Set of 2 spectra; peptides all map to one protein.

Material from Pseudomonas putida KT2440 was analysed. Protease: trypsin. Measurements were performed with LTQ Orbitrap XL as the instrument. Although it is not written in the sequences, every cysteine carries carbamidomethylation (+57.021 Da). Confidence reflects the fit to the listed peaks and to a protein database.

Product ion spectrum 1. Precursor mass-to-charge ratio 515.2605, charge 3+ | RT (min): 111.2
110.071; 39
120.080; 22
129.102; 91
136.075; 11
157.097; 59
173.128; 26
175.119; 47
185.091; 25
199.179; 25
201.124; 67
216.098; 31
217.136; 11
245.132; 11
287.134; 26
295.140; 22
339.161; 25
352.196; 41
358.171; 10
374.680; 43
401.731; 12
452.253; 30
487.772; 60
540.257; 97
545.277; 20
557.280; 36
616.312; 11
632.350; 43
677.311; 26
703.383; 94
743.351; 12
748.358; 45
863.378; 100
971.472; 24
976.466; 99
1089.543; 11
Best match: PSQAAILDAHYMAR, confident
Assignments:
| m/z | ion |
|---|---|
| 110.071 | imm H |
| 136.075 | imm Y |
| 157.097 | a2 |
| 175.119 | y1 |
| 185.091 | b2 |
| 216.098 | int. SQ |
| 287.134 | int. SQA |
| 295.140 | b3-H2O |
| 339.161 | y5 2+ |
| 358.171 | int. SQAA |
| 374.680 | y6 2+ |
| 540.257 | y4 |
| 545.277 | y9 2+ |
| 616.312 | y11 2+ |
| 677.311 | y5 |
| 748.358 | y6 |
| 863.378 | y7 |
| 976.466 | y8 |
| 1089.543 | y9 |

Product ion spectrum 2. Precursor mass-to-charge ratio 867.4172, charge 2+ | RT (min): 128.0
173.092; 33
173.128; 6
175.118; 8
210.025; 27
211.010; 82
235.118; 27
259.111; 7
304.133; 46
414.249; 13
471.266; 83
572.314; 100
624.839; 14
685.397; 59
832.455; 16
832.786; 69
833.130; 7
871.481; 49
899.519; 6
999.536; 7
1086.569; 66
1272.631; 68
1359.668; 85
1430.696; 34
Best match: TAMASGESQWITGPAAR, confident
Assignments:
| m/z | ion |
|---|---|
| 173.092 | b2 |
| 175.118 | y1 |
| 304.133 | b3 |
| 414.249 | y4 |
| 471.266 | y5 |
| 572.314 | y6 |
| 685.397 | y7 |
| 871.481 | y8 |
| 999.536 | y9 |
| 1086.569 | y10 |
| 1272.631 | y12 |
| 1359.668 | y13 |
| 1430.696 | y14 |

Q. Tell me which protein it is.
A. Riboflavin biosynthesis protein RibD (ribD, Q88QH9).

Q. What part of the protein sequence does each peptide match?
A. PSQAAILDAHYMAR (4-17), TAMASGESQWITGPAAR (169-185).

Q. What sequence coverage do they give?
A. They cover 31 of 378 residues (8%).